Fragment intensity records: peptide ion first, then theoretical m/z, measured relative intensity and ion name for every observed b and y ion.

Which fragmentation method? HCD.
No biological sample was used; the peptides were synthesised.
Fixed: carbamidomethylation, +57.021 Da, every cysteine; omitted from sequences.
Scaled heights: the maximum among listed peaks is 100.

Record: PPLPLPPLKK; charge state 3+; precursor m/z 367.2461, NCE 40
(147.113 20) y1
(195.113 16) b2
(243.176 2) y4^2
(275.208 28) y2
(291.702 3) y5^2
(308.197 67) b3
(388.292 8) y3
(405.250 100) b4
(485.345 31) y4
(518.334 19) b5
(582.397 17) y5

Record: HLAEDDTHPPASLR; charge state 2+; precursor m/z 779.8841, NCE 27
(175.119 15) y1
(251.150 77) b2
(543.325 13) y5
(566.257 14) b5
(640.378 100) y6
(654.813 44) y12^2
(681.284 28) b6
(711.355 32) y13^2
(878.484 34) y8
(919.390 47) b8
(993.511 27) y9
(1108.538 19) y10
(1237.581 22) y11
(1308.618 92) y12
(1421.702 11) y13

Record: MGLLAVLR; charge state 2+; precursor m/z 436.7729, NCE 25
(175.119 7) y1
(189.069 43) b2
(286.200 3) y5^2
(288.203 7) y2
(302.153 58) b3
(342.742 5) y6^2
(387.271 22) y3
(415.237 5) b4
(458.309 100) y4
(486.274 2) b5
(571.393 95) y5
(585.343 1) b6
(684.477 23) y6
(741.498 90) y7

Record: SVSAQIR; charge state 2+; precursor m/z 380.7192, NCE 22
(175.119 5) y1
(187.108 24) b2
(274.140 2) b3
(287.669 3) y5^2
(288.203 1) y2
(337.203 1) y6^2
(416.262 6) y3
(487.299 7) y4
(574.331 100) y5

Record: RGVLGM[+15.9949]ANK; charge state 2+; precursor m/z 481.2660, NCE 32
(147.113 100) y1
(242.156 2) b5^2
(261.156 22) y2
(313.198 8) b3
(315.673 12) b6^2
(332.193 8) y3
(351.192 2) b7^2
(426.282 13) b4
(483.304 29) b5
(536.250 2) y5
(630.339 23) b6
(649.334 3) y6
(701.376 27) b7
(815.419 14) b8

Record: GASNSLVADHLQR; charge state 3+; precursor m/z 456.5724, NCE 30
(129.066 42) b2
(175.119 22) y1
(216.098 9) b3
(277.164 14) y4^2
(303.178 12) y2
(334.677 12) y5^2
(370.196 45) y6^2
(416.262 17) y3
(419.730 77) y7^2
(476.272 34) y8^2
(519.788 53) y9^2
(553.320 40) y4
(576.810 23) y10^2
(597.299 4) b12^2
(620.326 46) y11^2
(668.347 47) y5
(739.385 100) y6
(838.453 54) y7
(951.537 10) y8
(1038.569 6) y9

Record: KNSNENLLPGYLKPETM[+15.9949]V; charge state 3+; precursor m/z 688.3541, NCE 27
(118.086 3) y1
(243.145 1) b2
(265.122 6) y2
(287.135 1) b5^2
(344.156 16) b6^2
(366.169 4) y3
(400.698 20) b7^2
(417.225 1) y7^2
(444.220 1) b4
(457.241 2) b8^2
(498.757 1) y8^2
(505.767 1) b9^2
(534.278 1) b10^2
(573.263 6) b5
(575.794 100) y10^2
(592.265 28) y5
(615.809 1) b11^2
(632.336 4) y11^2
(687.306 38) b6
(688.878 4) y12^2
(720.360 12) y6
(800.390 73) b7
(833.444 9) y7
(849.446 1) b15^2
(899.970 1) b16^2
(913.474 51) b8
(973.488 1) b17^2
(996.507 6) y8
(1053.529 10) y9
(1067.548 2) b10
(1150.581 61) y10
(1230.611 1) b11
(1343.695 1) b12

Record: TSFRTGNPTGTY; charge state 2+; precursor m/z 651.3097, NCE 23
(182.081 33) y1
(189.087 5) b2
(283.129 35) y2
(336.155 1) b3
(340.150 17) y3
(382.688 2) b7^2
(431.214 6) b8^2
(441.198 2) y4
(481.738 18) b9^2
(492.257 14) b4
(510.249 18) b10^2
(538.251 80) y5
(557.270 6) y10^2
(560.773 80) b11^2
(593.304 5) b5
(600.786 2) y11^2
(650.326 8) b6
(652.294 6) y6
(709.315 2) y7
(764.369 100) b7
(810.363 4) y8
(861.421 4) b8
(962.469 54) b9
(966.464 5) y9
(1019.490 43) b10
(1113.532 8) y10
(1120.538 17) b11
(1200.564 1) y11

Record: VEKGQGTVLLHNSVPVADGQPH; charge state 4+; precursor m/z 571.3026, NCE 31
(156.077 20) y1
(229.118 8) b2
(253.130 100) y2
(277.122 1) y5^2
(312.640 2) y6^2
(350.685 2) b7^2
(357.213 2) b3
(381.188 1) y3
(388.224 1) b11^3
(400.219 2) b8^2
(410.701 49) y8^2
(414.235 2) b4
(426.238 4) b12^3
(438.210 26) y4
(455.249 16) b13^3
(456.761 1) b9^2
(542.293 3) b5
(553.237 36) y5
(577.325 1) b17^3
(581.833 7) b11^2
(599.315 2) b6
(624.274 83) y6
(629.302 1) y12^2
(638.854 15) b12^2
(682.370 65) b13^2
(685.844 1) y13^2
(700.362 6) b7
(731.904 70) b14^2
(780.431 4) b15^2
(799.431 3) b8
(820.395 26) y8
(829.965 5) b16^2
(912.515 2) b9
(1025.599 3) b10

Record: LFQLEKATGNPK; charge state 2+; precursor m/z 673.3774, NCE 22
(244.166 68) y2
(261.160 13) b2
(358.208 9) y3
(389.218 65) b3
(415.230 14) y4
(543.301 100) y10^2
(587.315 37) y6
(616.835 41) y11^2
(631.345 39) b5
(715.410 52) y7
(844.452 28) y8
(931.525 12) b8
(957.536 46) y9
(1085.595 37) y10
(1102.589 53) b10

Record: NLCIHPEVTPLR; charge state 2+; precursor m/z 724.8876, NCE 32
(175.119 8) y1
(228.134 11) b2
(385.256 6) y3
(388.165 29) b3
(406.237 4) y7^2
(474.767 15) y8^2
(486.303 6) y4
(501.249 6) b4
(531.309 1) y9^2
(585.372 6) y5
(611.324 21) y10^2
(638.308 21) b5
(667.866 7) y11^2
(714.414 4) y6
(735.361 1) b6
(811.467 100) y7
(864.403 2) b7
(948.526 40) y8
(963.472 2) b8
(1061.610 12) y9
(1064.519 2) b9
(1221.641 10) y10
(1274.656 1) b11